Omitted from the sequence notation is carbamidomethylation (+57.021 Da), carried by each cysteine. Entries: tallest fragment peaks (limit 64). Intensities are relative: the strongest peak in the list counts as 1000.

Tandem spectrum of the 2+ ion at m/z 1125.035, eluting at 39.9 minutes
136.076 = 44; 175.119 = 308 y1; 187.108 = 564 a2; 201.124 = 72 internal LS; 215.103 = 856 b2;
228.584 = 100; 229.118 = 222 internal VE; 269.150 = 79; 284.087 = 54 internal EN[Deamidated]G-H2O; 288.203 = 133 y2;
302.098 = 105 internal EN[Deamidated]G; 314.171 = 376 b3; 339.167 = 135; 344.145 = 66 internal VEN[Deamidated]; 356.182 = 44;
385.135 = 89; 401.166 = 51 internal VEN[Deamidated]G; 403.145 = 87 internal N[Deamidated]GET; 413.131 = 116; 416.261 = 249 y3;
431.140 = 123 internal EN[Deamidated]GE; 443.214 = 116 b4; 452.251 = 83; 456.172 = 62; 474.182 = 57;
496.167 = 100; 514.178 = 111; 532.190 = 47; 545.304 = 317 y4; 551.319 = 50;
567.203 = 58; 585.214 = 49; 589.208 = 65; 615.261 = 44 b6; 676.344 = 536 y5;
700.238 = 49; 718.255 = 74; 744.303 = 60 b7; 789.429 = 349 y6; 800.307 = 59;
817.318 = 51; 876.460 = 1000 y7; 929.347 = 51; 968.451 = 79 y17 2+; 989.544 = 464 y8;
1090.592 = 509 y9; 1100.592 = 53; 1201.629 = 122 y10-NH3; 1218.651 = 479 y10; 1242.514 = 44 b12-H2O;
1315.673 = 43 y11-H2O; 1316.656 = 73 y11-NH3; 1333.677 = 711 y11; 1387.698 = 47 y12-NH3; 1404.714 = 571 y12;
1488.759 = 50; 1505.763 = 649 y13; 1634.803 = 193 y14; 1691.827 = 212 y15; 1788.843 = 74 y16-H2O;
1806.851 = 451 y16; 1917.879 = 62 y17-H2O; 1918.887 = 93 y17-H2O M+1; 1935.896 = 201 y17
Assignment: DVVEN[Deamidated]GETADQTLSLMEQLR (99%)
Modified residues: deamidation on N5
Chemical formula: C92H153N25O38S
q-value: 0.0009
Observed mass: 2248.055 Da

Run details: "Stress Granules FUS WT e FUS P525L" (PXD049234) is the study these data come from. Species sampled: Homo sapiens. Conditions of this sample: material: stress granule immunoprecipitate; genotype: FUS P525L; treatment: anti-GFP pull-down (GFP-G3BP1); stress: sodium arsenite 0.5 mM. Digestion enzyme: trypsin. These are HCD spectra acquired on Orbitrap Exploris 480.